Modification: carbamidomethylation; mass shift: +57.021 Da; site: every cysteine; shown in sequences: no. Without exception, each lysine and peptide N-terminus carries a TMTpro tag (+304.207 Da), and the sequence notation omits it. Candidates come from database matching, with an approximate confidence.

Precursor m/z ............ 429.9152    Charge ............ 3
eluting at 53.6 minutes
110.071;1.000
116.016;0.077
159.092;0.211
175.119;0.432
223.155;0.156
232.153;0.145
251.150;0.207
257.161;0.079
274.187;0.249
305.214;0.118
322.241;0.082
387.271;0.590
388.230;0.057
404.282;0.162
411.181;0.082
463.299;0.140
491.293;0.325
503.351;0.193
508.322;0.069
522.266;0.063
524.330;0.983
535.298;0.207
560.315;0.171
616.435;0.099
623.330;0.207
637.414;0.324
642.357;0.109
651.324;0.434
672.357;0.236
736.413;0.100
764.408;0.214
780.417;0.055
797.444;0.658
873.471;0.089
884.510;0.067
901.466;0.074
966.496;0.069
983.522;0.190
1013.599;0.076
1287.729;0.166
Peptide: WCLHIVR
P(correct): 99%
Theoretical neutral mass: 1286.7242 Da
Share of listed intensity explained: 77%
Cleavages seen: 6 of 6
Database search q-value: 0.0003
Source protein: SET binding factor 1 (Sbf1, M0RAP5)
Measured neutral mass: 1286.724 Da
Peak assignments: 175.119 [y1] | 274.187 [y2] | 387.271 [y3] | 524.330 [y4] | 637.414 [y5] | 797.444 [y6] | 491.293 [b1] | 651.324 [b2] | 764.408 [b3] | 901.466 [b4] | 257.161 [y2-NH3] | 780.417 [y6-NH3] | 463.299 [a1] | 623.330 [a2] | 736.413 [a3] | 873.471 [a4] | 1287.729 [parent] | 223.155 [int LH-CO] | 251.150 [int LH] | 411.181 [int CLH] | 110.071 [immonium H] | 159.092 [immonium W] | 305.214 [cleaved tag]
Probable co-eluting peptide: VVIHFNVR, 3+, precursor 429.93. Ions: 388.230 [y3] | 503.351 [b2] | 535.298 [y4] | 616.435 [b3] | 672.357 [y5] | 884.510 [y7]

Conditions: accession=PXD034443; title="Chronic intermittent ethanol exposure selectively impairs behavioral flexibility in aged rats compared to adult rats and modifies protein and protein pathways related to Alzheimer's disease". In terms of species, the sample is from Rattus norvegicus. Recorded for this sample: material: hippocampus; time: young adult (8 weeks old at start); tmt mix: ethanol gavage and water gavage rats; fraction: 18. Protease for the digest: trypsin. Data acquired on Q Exactive HF.